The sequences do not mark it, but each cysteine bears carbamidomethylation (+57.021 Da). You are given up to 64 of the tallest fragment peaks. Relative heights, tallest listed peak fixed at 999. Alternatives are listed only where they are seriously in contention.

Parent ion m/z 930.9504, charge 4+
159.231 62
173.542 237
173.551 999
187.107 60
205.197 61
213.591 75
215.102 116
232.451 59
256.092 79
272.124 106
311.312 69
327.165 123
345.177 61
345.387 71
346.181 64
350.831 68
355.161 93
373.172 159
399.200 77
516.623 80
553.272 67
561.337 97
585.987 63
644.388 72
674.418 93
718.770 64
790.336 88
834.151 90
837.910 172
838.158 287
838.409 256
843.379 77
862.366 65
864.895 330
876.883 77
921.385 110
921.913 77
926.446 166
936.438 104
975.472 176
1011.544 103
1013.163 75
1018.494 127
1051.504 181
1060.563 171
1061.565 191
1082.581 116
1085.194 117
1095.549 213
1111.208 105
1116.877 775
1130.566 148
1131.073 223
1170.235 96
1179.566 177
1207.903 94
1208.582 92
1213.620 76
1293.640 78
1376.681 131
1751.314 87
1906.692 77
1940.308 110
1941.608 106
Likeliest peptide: VDGTPVTQGM(ox)ETTQPSKQSNNKYMASSYLTLTAR [fairly confident]
Modified residues: oxidation on M10; Chemical formula: C156H254N44O57S2; Explained intensity: 33%; Bonds covered: 12 of 33; Neutral mass: 3719.772 Da
Peak annotations:
1116.877  y30(3+)
1131.073  y20(2+) iso1
1051.504  y28(3+)
926.446  precursor-H2O(4+)
373.172  b4
1130.566  y20(2+)
1376.681  y12
327.165  int TQP
215.102  b2
1082.581  y10
272.124  b3
1011.544  y9
561.337  y5
1207.903  y33(3+)
355.161  b4-H2O
674.418  y6
1213.620  y11
345.177  a4
187.107  a2

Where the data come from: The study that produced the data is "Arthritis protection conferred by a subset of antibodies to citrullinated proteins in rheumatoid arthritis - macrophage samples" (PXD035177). organism=Mus musculus. Experimental condition: material: macrophage protein extract; treatment: LPS stimulation overnight; dose: 500 ng/ml LPS; extract: immunoprecipitation with biotinylated monoclonal antibody. The enzyme used for digestion was trypsin. The measurements used Orbitrap Fusion Lumos as the mass spectrometer and HCD for fragmentation.